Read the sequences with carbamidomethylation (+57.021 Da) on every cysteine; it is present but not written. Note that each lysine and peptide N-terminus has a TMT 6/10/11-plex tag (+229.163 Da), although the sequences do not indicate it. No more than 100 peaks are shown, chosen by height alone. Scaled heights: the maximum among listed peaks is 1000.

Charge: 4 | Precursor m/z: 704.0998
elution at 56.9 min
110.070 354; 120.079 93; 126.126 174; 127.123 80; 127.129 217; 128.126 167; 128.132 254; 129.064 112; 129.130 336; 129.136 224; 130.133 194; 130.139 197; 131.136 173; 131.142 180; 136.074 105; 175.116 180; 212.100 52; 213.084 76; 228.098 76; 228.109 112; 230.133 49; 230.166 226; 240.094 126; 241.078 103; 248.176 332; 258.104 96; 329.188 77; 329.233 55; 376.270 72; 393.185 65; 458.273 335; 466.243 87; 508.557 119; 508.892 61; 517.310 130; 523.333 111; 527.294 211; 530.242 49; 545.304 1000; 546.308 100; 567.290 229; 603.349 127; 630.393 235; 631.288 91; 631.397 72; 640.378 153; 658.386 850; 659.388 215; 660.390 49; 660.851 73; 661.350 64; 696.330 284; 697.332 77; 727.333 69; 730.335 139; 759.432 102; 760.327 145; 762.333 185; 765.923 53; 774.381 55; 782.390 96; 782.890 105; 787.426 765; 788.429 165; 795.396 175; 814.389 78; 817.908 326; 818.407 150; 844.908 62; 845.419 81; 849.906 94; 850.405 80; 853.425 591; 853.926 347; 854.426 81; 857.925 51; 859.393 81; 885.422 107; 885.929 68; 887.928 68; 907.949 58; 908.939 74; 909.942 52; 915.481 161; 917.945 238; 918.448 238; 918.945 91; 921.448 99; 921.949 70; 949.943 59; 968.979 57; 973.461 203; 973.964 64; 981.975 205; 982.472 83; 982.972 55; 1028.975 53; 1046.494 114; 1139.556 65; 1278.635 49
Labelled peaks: y1 +R = 175.116; y3 +M[Oxidation]A = 393.185; y4 +H = 530.242; y5 +T = 631.288; y6 +E = 760.327; y7 +V = 859.393; y13^2 = 814.389; y14^2 +A = 849.906; y15^2 +A = 885.422; y16^2 +E = 949.943; b1 +V = 329.233; b2 +E = 458.273; b3 +S = 545.304; b4 +L = 658.386; b5 +E = 787.426; b6 +Q = 915.481; b14^2 = 921.448; y3-64 = 329.188; y4-64 = 466.243; y5-64 = 567.290; y6-64 = 696.330; y7-64 = 795.396; y13-64^2 = 782.390; y14-64^2 = 817.908; y15-64^2 = 853.425; y16-64^2 = 917.945; b3-18 = 527.294; b4-18 = 640.378; b15-18^2 = 968.979; a3 = 517.310; a4 = 630.393; a5 = 759.432; internal EQ-18 = 240.094; internal EQ = 258.104; imm H = 110.070; tag ion = 230.166; reporter = 126.126; reporter = 127.123; reporter = 127.129; reporter = 128.126; reporter = 128.132; reporter = 129.130; reporter = 129.136; reporter = 130.133; reporter = 130.139; reporter = 131.136; reporter = 131.142; b3 M+1 = 546.308; a4 M+1 = 631.397; b4 M+1 = 659.388; b4 M+2 = 660.390; y6-64 M+1 = 697.332; y13-64^2 M+1 = 782.890; b5 M+1 = 788.429; y14-64^2 M+1 = 818.407; y14^2 M+1 = 850.405; y15-64^2 M+1 = 853.926; y15-64^2 M+2 = 854.426; y15^2 M+1 = 885.929; y16-64^2 M+1 = 918.448; y16-64^2 M+2 = 918.945; b14^2 M+1 = 921.949
Likeliest peptide: VESLEQEAANERQQLVETHM[Oxidation]AR
Certainty: 0.99
Chemical formula: C113[13C]4H194N35[15N]O42S | Intensity explained: 77% | Backbone bonds with an ion: 16 of 21 | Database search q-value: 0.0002 | Taxon: Mus musculus | Precursor neutral mass: 2812.370 Da | Residues the ladder does not order: N10-Q14, M20-A21

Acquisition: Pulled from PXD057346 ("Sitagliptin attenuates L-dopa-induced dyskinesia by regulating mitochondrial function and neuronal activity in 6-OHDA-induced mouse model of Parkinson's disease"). The material is from Mus musculus. Striatal proteins digested on S-Trap with trypsin/LysC, TMT 11-plex labelled, pooled, high-pH reversed-phase fractionated into 24 fractions; nanoLC on C18 with Orbitrap Exploris 240 plus FAIMS Pro (CV -45/-60), HCD MS/MS. Experimental condition: run type: fraction series; material: striatum; mixed conditions: vehicle + L-dopa and sitagliptin + L-dopa; fraction: fraction 03. Proteins were digested with trypsin. The instrument was Orbitrap Exploris 240, and the fragmentation method was HCD.